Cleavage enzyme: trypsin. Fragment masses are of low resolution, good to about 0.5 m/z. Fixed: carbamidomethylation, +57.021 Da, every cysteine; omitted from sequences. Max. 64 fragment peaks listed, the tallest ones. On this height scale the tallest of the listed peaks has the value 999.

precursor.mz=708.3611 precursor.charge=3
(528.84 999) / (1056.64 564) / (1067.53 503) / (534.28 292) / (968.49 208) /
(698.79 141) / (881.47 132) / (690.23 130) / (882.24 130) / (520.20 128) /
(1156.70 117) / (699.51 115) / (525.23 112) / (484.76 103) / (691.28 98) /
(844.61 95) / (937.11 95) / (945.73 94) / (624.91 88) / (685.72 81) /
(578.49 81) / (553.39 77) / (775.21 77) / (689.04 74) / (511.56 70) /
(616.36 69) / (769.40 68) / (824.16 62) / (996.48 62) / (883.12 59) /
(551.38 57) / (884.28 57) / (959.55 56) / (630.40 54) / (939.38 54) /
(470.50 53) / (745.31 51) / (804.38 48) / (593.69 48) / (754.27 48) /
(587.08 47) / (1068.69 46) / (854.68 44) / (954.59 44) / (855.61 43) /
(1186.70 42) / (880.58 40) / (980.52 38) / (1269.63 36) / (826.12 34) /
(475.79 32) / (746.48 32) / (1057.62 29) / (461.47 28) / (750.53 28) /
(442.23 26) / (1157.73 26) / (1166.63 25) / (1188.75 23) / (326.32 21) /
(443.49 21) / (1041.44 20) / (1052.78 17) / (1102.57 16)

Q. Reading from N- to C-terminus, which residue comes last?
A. The residue is lysine (K).

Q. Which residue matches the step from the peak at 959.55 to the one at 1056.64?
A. Gap of 97.09 observed, consistent with residue mass 97.05 for proline (P).

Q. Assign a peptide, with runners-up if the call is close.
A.
1. SYM(+15.99)DRGELVPDEVTVGIVK	98%

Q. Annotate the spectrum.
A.
616.36: y6
844.61: y8
959.55: y9
1056.64: y10
528.84: y10++
578.49: y11++
699.51: y13++
937.11: y17++
968.49: b8
484.76: b8++
1067.53: b9
534.28: b9++
525.23: b9-H2O++
1057.62: y10 iso1
1068.69: b9 iso1

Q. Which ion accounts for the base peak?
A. m/z: 528.84 | Ion: y10++ | Description: the last 10 residues (PDEVTVGIVK), charge 2+

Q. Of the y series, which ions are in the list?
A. y6, y8, y9, y10, y11, y13 and y17.